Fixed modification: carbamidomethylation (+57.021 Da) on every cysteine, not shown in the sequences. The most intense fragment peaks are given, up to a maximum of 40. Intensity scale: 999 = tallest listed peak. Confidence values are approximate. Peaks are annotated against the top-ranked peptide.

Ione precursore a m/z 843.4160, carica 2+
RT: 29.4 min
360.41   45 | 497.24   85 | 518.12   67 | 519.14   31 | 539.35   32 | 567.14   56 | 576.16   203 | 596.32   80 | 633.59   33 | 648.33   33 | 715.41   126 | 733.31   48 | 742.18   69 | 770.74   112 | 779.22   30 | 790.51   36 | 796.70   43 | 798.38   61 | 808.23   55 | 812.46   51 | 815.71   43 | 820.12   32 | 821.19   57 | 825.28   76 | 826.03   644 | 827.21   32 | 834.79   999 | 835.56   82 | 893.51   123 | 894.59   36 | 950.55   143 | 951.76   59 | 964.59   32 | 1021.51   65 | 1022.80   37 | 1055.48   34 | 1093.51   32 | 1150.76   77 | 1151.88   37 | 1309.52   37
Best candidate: none found

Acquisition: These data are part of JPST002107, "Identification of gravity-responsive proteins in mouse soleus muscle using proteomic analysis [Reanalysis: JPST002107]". The biological source of the sample is Mus musculus. Experimental condition: strain: C57BL/6J; material: soleus muscle; treatment: hypergravity. Peptides were produced with trypsin as the protease. Acquisition was done on LTQ Orbitrap Elite. Low-resolution MS/MS; allow 0.5 m/z on fragment masses.